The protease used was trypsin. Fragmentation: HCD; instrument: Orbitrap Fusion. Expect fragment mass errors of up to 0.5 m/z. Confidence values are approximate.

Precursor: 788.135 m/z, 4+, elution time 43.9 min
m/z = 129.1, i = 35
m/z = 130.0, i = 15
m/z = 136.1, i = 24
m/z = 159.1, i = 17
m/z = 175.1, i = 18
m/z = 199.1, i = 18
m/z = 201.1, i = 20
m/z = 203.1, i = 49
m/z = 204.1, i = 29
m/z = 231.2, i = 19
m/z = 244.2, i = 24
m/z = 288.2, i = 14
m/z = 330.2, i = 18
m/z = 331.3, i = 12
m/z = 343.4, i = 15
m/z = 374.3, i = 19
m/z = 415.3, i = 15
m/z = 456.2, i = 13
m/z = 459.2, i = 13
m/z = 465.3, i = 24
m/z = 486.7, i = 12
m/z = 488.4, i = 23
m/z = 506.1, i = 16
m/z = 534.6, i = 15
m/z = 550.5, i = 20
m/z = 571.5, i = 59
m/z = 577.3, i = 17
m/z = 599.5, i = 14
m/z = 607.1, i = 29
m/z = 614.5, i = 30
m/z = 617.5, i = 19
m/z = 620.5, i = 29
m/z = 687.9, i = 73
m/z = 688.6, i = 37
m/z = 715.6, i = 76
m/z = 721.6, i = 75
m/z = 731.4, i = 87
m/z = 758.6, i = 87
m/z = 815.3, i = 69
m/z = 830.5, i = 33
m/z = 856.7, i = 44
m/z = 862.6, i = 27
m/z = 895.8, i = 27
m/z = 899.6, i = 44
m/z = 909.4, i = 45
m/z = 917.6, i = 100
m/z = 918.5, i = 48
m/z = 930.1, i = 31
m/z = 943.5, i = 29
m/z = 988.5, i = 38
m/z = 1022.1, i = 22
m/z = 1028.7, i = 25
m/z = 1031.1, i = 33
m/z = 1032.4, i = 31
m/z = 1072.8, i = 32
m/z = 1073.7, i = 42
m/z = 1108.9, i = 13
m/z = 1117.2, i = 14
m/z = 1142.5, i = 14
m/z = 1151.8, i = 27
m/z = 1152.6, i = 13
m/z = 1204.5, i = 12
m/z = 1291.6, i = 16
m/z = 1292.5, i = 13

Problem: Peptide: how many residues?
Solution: 29 residues.

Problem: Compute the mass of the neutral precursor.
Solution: The calculation (m/z − 1.00728) × 4 returns 3148.511 Da.

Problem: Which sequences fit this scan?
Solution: RRRTDEDAVLMDGLTESDTASVNENGLGK
Reliability: very high, 99%
Competing matches: none in contention

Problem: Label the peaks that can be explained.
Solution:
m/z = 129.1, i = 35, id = y1-H2O or a1
m/z = 130.0, i = 15, id = ?
m/z = 136.1, i = 24, id = ?
m/z = 159.1, i = 17, id = y3^2
m/z = 175.1, i = 18, id = ?
m/z = 199.1, i = 18, id = ?
m/z = 201.1, i = 20, id = ?
m/z = 203.1, i = 49, id = ?
m/z = 204.1, i = 29, id = y2
m/z = 231.2, i = 19, id = ?
m/z = 244.2, i = 24, id = ?
m/z = 288.2, i = 14, id = ?
m/z = 330.2, i = 18, id = ?
m/z = 331.3, i = 12, id = ?
m/z = 343.4, i = 15, id = b5^2
m/z = 374.3, i = 19, id = y4
m/z = 415.3, i = 15, id = ?
m/z = 456.2, i = 13, id = ?
m/z = 459.2, i = 13, id = ?
m/z = 465.3, i = 24, id = b7^2
m/z = 486.7, i = 12, id = ?
m/z = 488.4, i = 23, id = y5
m/z = 506.1, i = 16, id = ?
m/z = 534.6, i = 15, id = ?
m/z = 550.5, i = 20, id = b9^2
m/z = 571.5, i = 59, id = ?
m/z = 577.3, i = 17, id = ?
m/z = 599.5, i = 14, id = ?
m/z = 607.1, i = 29, id = b10^2
m/z = 614.5, i = 30, id = ?
m/z = 617.5, i = 19, id = y6
m/z = 620.5, i = 29, id = b16^3
m/z = 687.9, i = 73, id = b18^3
m/z = 688.6, i = 37, id = ?
m/z = 715.6, i = 76, id = ?
m/z = 721.6, i = 75, id = b19^3
m/z = 731.4, i = 87, id = y7
m/z = 758.6, i = 87, id = b13^2
m/z = 815.3, i = 69, id = b14^2
m/z = 830.5, i = 33, id = y8
m/z = 856.7, i = 44, id = b15-H2O^2
m/z = 862.6, i = 27, id = ?
m/z = 895.8, i = 27, id = ?
m/z = 899.6, i = 44, id = ?
m/z = 909.4, i = 45, id = ?
m/z = 917.6, i = 100, id = y9
m/z = 918.5, i = 48, id = y9 M+1
m/z = 930.1, i = 31, id = b16^2
m/z = 943.5, i = 29, id = ?
m/z = 988.5, i = 38, id = y10
m/z = 1022.1, i = 22, id = b18-H2O^2
m/z = 1028.7, i = 25, id = ?
m/z = 1031.1, i = 33, id = b18^2
m/z = 1032.4, i = 31, id = ?
m/z = 1072.8, i = 32, id = b19-H2O^2
m/z = 1073.7, i = 42, id = ?
m/z = 1108.9, i = 13, id = ?
m/z = 1117.2, i = 14, id = b20^2
m/z = 1142.5, i = 14, id = ?
m/z = 1151.8, i = 27, id = b21-H2O^2
m/z = 1152.6, i = 13, id = ?
m/z = 1204.5, i = 12, id = y12
m/z = 1291.6, i = 16, id = y13
m/z = 1292.5, i = 13, id = y13 M+1

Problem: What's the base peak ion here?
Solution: The annotation at m/z 917.6 is y9, which stands for the last 9 residues (SVNENGLGK), charge 1+.